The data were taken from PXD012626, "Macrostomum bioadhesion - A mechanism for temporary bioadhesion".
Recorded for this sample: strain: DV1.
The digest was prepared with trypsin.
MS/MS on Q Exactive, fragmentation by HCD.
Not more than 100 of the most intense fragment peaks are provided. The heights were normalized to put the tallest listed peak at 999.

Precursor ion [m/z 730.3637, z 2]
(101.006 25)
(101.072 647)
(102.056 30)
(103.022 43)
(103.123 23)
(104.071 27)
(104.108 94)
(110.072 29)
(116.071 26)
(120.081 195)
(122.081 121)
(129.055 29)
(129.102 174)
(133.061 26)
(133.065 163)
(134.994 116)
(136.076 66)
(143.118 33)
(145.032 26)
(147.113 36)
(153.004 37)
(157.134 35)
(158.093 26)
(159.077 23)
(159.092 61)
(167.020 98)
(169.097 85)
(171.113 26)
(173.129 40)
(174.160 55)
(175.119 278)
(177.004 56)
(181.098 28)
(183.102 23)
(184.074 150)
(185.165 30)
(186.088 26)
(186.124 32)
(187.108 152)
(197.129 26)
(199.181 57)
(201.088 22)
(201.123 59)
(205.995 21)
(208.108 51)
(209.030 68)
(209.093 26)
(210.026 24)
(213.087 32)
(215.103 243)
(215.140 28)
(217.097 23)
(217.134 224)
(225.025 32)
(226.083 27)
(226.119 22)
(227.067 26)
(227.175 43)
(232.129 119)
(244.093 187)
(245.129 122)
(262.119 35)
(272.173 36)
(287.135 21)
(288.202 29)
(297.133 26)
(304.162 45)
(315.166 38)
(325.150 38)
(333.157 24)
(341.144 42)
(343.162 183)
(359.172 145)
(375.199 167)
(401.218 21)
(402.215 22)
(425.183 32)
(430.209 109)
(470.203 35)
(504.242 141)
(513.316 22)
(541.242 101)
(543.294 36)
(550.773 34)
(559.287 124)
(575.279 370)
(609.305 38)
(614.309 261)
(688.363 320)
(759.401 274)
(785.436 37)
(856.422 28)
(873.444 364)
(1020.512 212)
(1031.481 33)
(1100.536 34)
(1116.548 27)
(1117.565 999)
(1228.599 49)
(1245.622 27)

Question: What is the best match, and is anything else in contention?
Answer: VDQPFNALAEAER (almost certain, 99%)

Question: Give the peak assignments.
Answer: 101.072: imm(Q), 102.056: imm(E), 120.081: imm(F), 158.093: y1-17, 175.119: y1, 186.088: NA internal, 187.108: a2, 201.088: AE internal, 215.103: b2, 217.134: PF-28 internal, 226.119: QP internal, 244.093: DQ internal, 245.129: PF internal, 262.119: FN internal, 287.135: y2-17, 304.162: y2, 315.166: a3, 325.150: b3-18, 333.157: FNA internal, 341.144: DQP internal, 343.162: b3, 359.172: PFN internal, 375.199: y3, 430.209: PFNA internal, 504.242: y4, 543.294: PFNAL internal, 550.773: y10-17(2+), 559.287: y10(2+), 575.279: y5, 614.309: y11-18(2+), 688.363: y6, 759.401: y7, 856.422: y8-17, 873.444: y8, 1020.512: y9, 1100.536: y10-17, 1117.565: y10, 1228.599: y11-17, 1245.622: y11

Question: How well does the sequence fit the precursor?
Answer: Calculated m/z 730.3624 implies an error of +1.7 ppm.

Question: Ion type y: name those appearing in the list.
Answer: y1, y2, y3, y4, y5, y6, y7, y8, y9, y10 and y11.

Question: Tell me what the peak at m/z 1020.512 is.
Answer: That's y9 at m/z 1020.512, in other words the last 9 residues (FNALAEAER), charge 1+.

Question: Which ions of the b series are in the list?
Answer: b2 and b3.